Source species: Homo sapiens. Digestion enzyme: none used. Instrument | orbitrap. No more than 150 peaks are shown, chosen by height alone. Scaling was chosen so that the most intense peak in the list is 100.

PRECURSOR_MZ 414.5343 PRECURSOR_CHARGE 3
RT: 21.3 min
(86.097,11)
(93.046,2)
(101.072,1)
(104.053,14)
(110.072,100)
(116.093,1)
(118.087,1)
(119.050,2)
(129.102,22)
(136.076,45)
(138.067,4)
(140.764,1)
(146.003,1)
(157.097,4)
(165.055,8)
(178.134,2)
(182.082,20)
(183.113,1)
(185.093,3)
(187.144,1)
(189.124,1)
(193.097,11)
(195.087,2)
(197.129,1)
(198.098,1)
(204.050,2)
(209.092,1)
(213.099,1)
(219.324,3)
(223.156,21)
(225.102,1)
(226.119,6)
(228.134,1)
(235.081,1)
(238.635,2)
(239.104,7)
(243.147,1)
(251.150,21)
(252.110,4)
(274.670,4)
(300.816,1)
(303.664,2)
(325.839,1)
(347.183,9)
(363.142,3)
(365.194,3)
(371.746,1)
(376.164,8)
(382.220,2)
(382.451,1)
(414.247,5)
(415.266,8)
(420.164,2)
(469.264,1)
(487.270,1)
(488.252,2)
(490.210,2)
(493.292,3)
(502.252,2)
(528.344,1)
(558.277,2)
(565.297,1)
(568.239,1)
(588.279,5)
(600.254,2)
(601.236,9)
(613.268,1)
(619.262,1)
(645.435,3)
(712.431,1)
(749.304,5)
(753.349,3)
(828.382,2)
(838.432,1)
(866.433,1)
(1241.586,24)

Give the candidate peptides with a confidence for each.
HLNKMQNHGY
How sure: 0.99

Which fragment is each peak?
86.097 Imm-L/I
101.072 Imm-Q
104.053 Imm-M
110.072 Imm-H
136.076 Imm-Y
182.082 y1
195.087 internal HG
223.156 a2
228.134 internal LN
238.635 b4-NH3 2+
239.104 y2
243.147 internal NK
251.150 b2
252.110 internal NH
303.664 b5-H2O 2+
347.183 b3-H2O
365.194 b3
376.164 y3
487.270 internal LNKM
490.210 y4
493.292 b4
502.252 b8 2+
601.236 y5-NH3
749.304 y6
838.432 a7
866.433 b7
1241.586 prec